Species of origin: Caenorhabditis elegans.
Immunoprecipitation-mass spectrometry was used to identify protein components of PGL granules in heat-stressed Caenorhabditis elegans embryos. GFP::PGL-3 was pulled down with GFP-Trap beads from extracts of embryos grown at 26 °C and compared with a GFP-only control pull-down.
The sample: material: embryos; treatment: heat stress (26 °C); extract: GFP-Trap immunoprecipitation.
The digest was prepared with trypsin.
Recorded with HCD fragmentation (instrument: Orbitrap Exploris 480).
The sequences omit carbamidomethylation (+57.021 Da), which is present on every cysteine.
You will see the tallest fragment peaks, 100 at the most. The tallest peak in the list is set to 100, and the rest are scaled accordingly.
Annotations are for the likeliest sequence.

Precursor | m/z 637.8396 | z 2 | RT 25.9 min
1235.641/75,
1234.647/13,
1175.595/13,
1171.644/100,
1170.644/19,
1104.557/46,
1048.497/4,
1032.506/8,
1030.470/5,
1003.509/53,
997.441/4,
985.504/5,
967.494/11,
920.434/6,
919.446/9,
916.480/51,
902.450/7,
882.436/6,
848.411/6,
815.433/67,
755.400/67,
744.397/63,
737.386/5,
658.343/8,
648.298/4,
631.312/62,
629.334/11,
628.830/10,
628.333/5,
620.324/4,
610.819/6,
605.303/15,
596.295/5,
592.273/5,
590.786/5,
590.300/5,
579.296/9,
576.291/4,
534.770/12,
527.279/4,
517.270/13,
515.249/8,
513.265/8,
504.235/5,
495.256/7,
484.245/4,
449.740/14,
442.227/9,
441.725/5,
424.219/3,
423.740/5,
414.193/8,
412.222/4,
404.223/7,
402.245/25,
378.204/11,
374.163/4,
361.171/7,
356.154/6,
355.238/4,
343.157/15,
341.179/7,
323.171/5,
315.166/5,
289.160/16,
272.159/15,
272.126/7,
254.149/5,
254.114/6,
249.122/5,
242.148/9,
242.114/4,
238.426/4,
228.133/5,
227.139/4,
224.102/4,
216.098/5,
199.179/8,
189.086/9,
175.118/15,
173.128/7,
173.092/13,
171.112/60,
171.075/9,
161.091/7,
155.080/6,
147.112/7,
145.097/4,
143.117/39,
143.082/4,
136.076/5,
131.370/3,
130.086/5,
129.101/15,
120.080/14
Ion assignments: {"y1 +R": 175.12, "y3 +GG": 289.16, "y4 +I": 402.25, "y5 +D": 517.27, "y6 +N": 631.31, "y7 +I": 744.40, "y8 +A": 815.43, "y9 +T": 916.48, "y10 +S": 1003.51, "y11 +T": 1104.56, "y12 +A": 1175.60, "b2 +VA": 171.11, "b3 +T": 272.16, "y9-H2O^2+": 449.74, "y10-H2O": 985.50, "y12-H2O^2+": 579.30, "b3-H2O": 254.15, "b4-H2O": 341.18, "b5-H2O": 442.23, "b6-H2O": 513.27, "a2": 143.12, "p-H2O^2+": 628.83, "internal-AT-CO": 145.10, "internal-AT-H2O": 155.08, "internal-TS-CO": 161.09, "internal-TS-H2O": 171.08, "internal-AT": 173.09, "internal-TS": 189.09, "internal-IN": 228.13, "internal-IND": 343.16, "internal-ATST": 361.17, "internal-AIND": 414.19, "p-H2O^2+ iso1": 629.33}
Candidate: VATSTAINDIGGR, probability 99%
Modified residues: none; Chemical formula: C52H91N17O20; Monoisotopic mass: 1273.6626 Da; Cleavages seen: 11 of 12; Species: Caenorhabditis elegans